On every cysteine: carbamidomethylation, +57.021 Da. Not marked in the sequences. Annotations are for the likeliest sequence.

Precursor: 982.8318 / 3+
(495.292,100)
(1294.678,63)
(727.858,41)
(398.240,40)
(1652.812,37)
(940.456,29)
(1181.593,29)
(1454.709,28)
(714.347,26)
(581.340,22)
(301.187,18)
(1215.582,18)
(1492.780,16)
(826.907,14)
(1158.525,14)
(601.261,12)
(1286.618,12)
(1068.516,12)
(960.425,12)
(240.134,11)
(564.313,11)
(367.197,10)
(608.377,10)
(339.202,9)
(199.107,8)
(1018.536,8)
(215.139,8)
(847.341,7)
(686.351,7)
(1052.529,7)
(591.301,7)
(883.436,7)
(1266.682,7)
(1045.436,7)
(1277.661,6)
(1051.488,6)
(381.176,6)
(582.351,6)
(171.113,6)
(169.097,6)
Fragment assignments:
301.187 → y3 +PGK
398.240 → y4 +P
495.292 → y5 +P
608.377 → y6 +L
883.436 → y8 +CD
940.456 → y9 +G
1068.516 → y10 +Q
1215.582 → y11 +F
1286.618 → y12 +A
1454.709 → y14 +PA
727.858 → y14++
1652.812 → y16 +PT
826.907 → y16++
581.340 → b5
1018.536 → b10
1181.593 → b11 +Y
591.301 → b11++
1294.678 → b12 +I
1492.780 → b14 +PT
1051.488 → y10-NH3
564.313 → b5-NH3
1277.661 → b12-NH3
1266.682 → a12
169.097 → internal PA
171.113 → internal PT-CO
199.107 → internal PT
240.134 → internal PAA
339.202 → internal PIQ
367.197 → internal PTPA
381.176 → internal PGPE
601.261 → internal PGPEGY
Match: KNPIQPGPEGYIPTPAAFQGCDLPPPGK
P(correct): 0.99
Other candidates: none close
Mods: only the fixed ones | Precursor mass error: -0.3 ppm | Explained intensity: 87% | Bonds covered: 14 of 27 | Organism: Aquifex aeolicus | Order not fixed by the main ion series: K1-Q5, P6-G10, P13-T14, P15-A16, C21-D22, P26-K28

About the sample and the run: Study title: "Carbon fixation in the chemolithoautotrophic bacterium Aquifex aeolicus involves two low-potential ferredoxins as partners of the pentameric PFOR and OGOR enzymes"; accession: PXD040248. The biological source of the sample is Aquifex aeolicus. The sample: strain: VF5; material: cells; medium: SME mineral medium with thiosulfate under H2/CO2; time: late exponential phase; extract: total protein extract (5% SDS), S-Trap digestion. For digestion, trypsin was used. MS2 spectra: HCD, acquired on Q Exactive.